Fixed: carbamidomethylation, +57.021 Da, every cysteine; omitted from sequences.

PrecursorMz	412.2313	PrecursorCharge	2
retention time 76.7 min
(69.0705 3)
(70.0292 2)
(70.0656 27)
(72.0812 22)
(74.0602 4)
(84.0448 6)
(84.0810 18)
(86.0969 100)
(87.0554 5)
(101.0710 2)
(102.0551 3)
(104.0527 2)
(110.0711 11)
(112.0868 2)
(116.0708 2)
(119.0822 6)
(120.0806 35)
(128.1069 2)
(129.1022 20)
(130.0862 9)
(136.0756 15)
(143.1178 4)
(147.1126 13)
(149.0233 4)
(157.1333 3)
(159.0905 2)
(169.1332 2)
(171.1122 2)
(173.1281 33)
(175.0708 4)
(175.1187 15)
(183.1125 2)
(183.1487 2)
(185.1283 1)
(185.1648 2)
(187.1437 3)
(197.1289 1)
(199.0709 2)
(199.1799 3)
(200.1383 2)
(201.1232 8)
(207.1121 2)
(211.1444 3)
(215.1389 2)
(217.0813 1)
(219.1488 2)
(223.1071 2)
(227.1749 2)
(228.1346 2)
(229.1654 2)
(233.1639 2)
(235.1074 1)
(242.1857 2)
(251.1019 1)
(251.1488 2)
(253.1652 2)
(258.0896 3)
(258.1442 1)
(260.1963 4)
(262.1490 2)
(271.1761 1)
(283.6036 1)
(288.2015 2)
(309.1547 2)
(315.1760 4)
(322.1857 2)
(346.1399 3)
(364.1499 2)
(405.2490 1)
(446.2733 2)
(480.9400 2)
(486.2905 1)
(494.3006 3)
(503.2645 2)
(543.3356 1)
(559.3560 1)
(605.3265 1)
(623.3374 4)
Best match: SLESFLK (prob. 70%); else TVEALYK (prob. 10%); else anything else (prob. 20%)
Observed mass: 822.448 Da
Peak identities for the first candidate: y1 +K (147.11), y2 +L (260.20), y4 +SF (494.30), y5 +E (623.34), b2 +SL (201.12), y1-H2O (129.10), y1-NH3 (130.09), y2-H2O (242.19), y5-H2O (605.33), b2-H2O (183.11), a2 (173.13), int(ES-H2O) (199.07), int(SF-CO) (207.11), int(ES) (217.08), int(SF) (235.11), int(ESF-H2O) (346.14), int(ESF) (364.15), imm. E-H2O (84.04), imm. K-NH3 (84.08), imm. L/I (86.10), imm. E (102.06), imm. F (120.08)

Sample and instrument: The sample was taken from Schistosoma mansoni. enzyme=trypsin.